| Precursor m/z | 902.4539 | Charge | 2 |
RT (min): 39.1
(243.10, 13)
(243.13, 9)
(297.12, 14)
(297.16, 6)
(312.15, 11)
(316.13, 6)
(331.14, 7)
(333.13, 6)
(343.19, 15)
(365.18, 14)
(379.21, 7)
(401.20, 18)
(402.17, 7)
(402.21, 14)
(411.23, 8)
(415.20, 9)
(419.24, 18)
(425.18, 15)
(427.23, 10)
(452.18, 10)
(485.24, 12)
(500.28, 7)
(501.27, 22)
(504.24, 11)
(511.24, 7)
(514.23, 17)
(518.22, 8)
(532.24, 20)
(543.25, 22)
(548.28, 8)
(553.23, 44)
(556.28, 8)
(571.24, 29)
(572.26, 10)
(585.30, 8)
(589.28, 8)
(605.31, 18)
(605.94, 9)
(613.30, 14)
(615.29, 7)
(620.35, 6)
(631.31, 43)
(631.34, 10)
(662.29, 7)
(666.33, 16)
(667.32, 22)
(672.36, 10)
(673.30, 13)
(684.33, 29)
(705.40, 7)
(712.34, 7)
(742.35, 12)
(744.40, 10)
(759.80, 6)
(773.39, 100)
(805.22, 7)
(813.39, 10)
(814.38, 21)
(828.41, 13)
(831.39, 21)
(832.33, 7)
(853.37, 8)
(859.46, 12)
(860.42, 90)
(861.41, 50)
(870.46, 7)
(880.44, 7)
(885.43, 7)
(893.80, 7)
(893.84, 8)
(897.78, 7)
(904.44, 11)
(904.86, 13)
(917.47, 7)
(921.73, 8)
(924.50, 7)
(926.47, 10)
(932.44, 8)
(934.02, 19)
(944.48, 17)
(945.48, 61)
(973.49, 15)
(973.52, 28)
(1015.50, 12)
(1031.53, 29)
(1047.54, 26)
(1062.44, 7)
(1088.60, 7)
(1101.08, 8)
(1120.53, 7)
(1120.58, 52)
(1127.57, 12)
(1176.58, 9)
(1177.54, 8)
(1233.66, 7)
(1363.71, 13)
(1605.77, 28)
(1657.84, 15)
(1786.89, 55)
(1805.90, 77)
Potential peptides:
- EAGGQQLFISPAGEPFR | high
Modified residues: none
Intensity explained: 39%
Backbone bonds with an ion: 8 of 16
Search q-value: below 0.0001
Observed mass: 1802.893 Da
Residues whose order the peaks leave open: E1-Q6, P11-A12, P15-R17
Peak identities: b4-18 at 297.12 | y3-17 at 402.21 | y3 at 419.24 | b5-18 at 425.18 | int. GQQL at 427.23 | a6 at 543.25 | y4 at 548.28 | b6-18 at 553.23 | b6 at 571.24 | y5 at 605.31 | b7-18 at 666.33 | y12-18^2+ at 672.36 | b7 at 684.33 | y7 at 773.39 | b8-18 at 813.39 | b8-17 at 814.38 | b8 at 831.39 | y8 at 860.42 | b9-18 at 926.47 | b9 at 944.48 | y9 at 973.52 | b10 at 1031.53 | y10 at 1120.58 | y11 at 1233.66 | y16-17 at 1657.84

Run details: Sample origin: Caulobacter vibrioides NA1000. Sample conditions: strain: NA1000; material: whole cells. Proteins were digested with trypsin. Note that the instrument was timsTOF Pro.